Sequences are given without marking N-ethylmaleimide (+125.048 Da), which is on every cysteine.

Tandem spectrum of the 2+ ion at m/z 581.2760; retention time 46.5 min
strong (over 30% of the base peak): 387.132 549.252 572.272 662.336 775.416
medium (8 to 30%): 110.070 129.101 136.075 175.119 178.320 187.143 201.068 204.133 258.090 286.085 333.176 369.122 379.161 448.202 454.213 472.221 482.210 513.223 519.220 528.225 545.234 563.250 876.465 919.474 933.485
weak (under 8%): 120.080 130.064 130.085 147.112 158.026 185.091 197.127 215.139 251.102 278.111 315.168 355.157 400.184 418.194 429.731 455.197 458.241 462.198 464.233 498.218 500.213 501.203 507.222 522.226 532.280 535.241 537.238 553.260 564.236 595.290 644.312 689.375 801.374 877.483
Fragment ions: 147.112 y1 +K, 204.133 y2 +G, 333.176 y3 +E, 448.202 y4 +D, 549.252 y5 +T, 662.336 y6 +L, 775.416 y7 +I, 876.465 y8 +T, 933.485 y9 +G, 286.085 b2 +CG, 387.132 b3 +T, 500.213 b4 +I, 129.101 y1-H2O, 130.085 y1-NH3, 315.168 y3-H2O, 429.731 y8-H2O++, 458.241 y9-H2O++, 369.122 b3-H2O, 482.210 b4-H2O, 595.290 b5-H2O, 201.068 a1, 258.090 a2, 472.221 a4, 572.272 prec-H2O++, 187.143 internal TI-CO, 197.127 internal TI-H2O, 215.139 internal TI
Match: CGTILTDEGK
Assignment confidence: 0.99
Modified residues: only the fixed ones | Chemical formula: C48H80N12O19S | Error: -0.8 ppm | Matched intensity: 65% | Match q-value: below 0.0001 | Order not shown by the fragments: none

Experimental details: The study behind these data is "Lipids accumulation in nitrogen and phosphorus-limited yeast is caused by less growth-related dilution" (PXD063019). Species listed for the study: Yarrowia lipolytica and Rhodotorula toruloides. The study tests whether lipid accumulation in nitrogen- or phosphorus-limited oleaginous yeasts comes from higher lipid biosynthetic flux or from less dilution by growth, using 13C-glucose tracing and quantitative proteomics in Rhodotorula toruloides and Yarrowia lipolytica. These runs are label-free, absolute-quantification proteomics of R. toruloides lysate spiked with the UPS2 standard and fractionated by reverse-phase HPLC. Sample details: strain: IFO0880; material: cells; method: label-free data-dependent acquisition, Orbitrap Fusion Lumos. Digested with trypsin. Which fragmentation method? HCD.